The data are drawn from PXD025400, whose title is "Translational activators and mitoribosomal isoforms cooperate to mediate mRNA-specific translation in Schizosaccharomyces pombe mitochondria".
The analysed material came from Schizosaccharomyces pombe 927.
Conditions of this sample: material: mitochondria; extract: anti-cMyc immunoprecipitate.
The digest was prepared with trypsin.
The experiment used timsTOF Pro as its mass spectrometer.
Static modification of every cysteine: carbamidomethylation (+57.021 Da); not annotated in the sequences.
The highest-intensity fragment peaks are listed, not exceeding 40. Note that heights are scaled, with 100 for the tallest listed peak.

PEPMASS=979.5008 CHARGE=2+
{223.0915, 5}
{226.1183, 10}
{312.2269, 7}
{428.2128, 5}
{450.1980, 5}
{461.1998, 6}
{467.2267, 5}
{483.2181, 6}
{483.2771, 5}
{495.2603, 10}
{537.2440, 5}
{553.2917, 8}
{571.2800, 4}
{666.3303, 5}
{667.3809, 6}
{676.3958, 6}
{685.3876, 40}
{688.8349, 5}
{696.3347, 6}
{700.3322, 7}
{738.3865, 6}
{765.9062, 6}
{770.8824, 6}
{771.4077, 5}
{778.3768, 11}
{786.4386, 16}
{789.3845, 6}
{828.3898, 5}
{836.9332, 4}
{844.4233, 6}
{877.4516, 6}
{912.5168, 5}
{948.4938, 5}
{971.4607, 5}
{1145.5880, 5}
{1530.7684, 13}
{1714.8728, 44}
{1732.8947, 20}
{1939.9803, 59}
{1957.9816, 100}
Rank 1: QEGLGPNVDYVTPNLVDK (confidence 0.60)
Observed mass: 1956.987 Da
Marked peaks: prec (1957.9816); y6 (685.3876); y7 (786.4386); y14 (1530.7684); b8-NH3 (778.3768); b7 (696.3347); y14++ (765.9062); y6-H2O (667.3809); b5-H2O (467.2267); b4 (428.2128); y10-H2O (1145.5880)